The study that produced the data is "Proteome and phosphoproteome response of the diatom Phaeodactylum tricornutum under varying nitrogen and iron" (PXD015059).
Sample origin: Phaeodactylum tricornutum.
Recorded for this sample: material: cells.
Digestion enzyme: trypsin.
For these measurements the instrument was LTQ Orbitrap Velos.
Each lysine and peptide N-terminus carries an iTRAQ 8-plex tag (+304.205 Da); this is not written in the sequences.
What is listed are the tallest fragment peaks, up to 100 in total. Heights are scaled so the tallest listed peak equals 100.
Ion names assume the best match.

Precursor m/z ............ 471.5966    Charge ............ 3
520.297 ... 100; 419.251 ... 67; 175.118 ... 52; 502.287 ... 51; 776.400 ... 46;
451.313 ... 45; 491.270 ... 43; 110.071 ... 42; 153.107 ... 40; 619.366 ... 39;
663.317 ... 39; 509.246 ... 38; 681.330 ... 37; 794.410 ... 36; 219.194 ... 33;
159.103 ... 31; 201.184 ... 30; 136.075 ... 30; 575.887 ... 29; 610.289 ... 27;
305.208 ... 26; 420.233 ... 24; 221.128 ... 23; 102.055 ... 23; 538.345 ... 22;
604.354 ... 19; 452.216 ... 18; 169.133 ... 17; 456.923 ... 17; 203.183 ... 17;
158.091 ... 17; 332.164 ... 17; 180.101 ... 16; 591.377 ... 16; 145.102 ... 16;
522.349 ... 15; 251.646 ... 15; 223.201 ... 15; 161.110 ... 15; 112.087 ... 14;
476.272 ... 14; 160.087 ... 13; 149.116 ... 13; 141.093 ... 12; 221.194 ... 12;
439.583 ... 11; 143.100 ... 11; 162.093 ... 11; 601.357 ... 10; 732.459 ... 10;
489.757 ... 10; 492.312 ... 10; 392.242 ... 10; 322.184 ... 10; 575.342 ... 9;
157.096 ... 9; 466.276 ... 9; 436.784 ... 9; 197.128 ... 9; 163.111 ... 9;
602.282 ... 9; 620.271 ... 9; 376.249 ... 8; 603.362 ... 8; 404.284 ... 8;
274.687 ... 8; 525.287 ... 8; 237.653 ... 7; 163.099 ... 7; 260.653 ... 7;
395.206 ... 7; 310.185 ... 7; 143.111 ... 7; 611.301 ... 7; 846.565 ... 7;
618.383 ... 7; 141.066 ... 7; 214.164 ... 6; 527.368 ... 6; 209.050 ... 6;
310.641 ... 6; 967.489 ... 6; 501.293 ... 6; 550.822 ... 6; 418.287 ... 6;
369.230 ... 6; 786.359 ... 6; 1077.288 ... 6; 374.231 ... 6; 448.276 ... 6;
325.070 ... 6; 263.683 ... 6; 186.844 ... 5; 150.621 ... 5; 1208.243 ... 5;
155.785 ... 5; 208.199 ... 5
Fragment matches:
  175.118 y1
  395.206 y3
  452.216 y4
  509.246 y5
  610.289 y6
  681.330 y7
  794.410 y8
  419.251 b1
  520.297 b2
  619.366 b3
  732.459 b4
  158.091 y1-NH3
  663.317 y7-H2O
  332.164 y7-H2O++
  776.400 y8-H2O
  502.287 b2-H2O
  601.357 b3-H2O
  492.312 a2
  591.377 a3
  112.087 imm(R-NH3)
  136.075 imm(Y)
  305.208 tag ion
Leading candidate: NTVLATGGYGR [high, 99%]
PTMs: only the fixed ones
Molecular formula: C54[13C]7H101N18[15N]O19
Theoretical neutral mass: 1411.7726 Da
Mass error: -3.3 ppm
Intensity explained: 42%
Cleavages seen: 9 of 10
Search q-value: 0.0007
From protein: Succinate dehydrogenase [ubiquinone] flavoprotein subunit, mitochondrial (SDH1, B5Y5N6)
Protein's organism: Phaeodactylum tricornutum
Precursor neutral mass: 1411.768 Da
Order taken from the database: Y9-G10